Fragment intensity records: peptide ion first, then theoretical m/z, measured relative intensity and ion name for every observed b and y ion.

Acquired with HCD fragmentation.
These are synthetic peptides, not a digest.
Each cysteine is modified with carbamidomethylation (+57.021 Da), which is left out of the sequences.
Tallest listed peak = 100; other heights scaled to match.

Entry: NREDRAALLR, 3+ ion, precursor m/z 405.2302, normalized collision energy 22
mz=407.748 int=100.0 "y7++"
mz=350.235 int=58.9 "y6++"
mz=520.286 int=38.0 "b9++"
mz=400.194 int=25.5 "b3"
mz=515.221 int=25.2 "b4"
mz=336.165 int=22.1 "b5++"
mz=175.119 int=15.5 "y1"
mz=463.744 int=15.4 "b8++"
mz=543.361 int=13.7 "y5"
mz=401.287 int=8.5 "y3"
mz=288.203 int=4.5 "y2"
mz=371.683 int=3.2 "b6++"
mz=407.202 int=3.1 "b7++"
mz=271.151 int=2.4 "b2"
mz=236.666 int=1.4 "y4++"

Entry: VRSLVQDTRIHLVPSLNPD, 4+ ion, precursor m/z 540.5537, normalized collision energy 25
mz=231.098 int=100.0 "y2"
mz=759.449 int=71.3 "b13++"
mz=643.706 int=47.1 "b17+++"
mz=567.997 int=19.7 "b15+++"
mz=908.034 int=14.4 "b16++"
mz=506.635 int=12.9 "b13+++"
mz=709.915 int=9.0 "b12++"
mz=653.373 int=8.3 "b11++"
mz=605.691 int=7.6 "b16+++"
mz=851.492 int=7.1 "b15++"
mz=473.612 int=5.4 "b12+++"
mz=798.447 int=5.0 "b7"
mz=538.986 int=2.1 "b14+++"
mz=435.918 int=1.8 "b11+++"
mz=134.045 int=1.6 "y1"
mz=345.140 int=1.5 "y3"
mz=642.309 int=1.1 "y6"
mz=528.301 int=0.7 "b9++"
mz=555.361 int=0.6 "b5"
mz=456.293 int=0.6 "b4"
mz=584.844 int=0.6 "b10++"

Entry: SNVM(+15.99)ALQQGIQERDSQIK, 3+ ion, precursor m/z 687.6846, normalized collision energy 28
mz=807.434 int=100.0 "y14++"
mz=880.952 int=84.3 "y15++"
mz=202.082 int=62.4 "b2"
mz=771.915 int=56.2 "y13++"
mz=715.373 int=38.8 "y12++"
mz=930.486 int=27.2 "y16++"
mz=301.151 int=25.4 "b3"
mz=651.344 int=22.3 "y11++"
mz=587.315 int=19.4 "y10++"
mz=448.186 int=12.1 "b4"
mz=475.287 int=9.9 "y4"
mz=519.223 int=8.2 "b5"
mz=147.113 int=7.7 "y1"
mz=1173.622 int=3.4 "y10"
mz=502.262 int=3.2 "y8++"
mz=632.307 int=3.2 "b6"
mz=260.197 int=2.8 "y2"
mz=558.804 int=2.4 "y9++"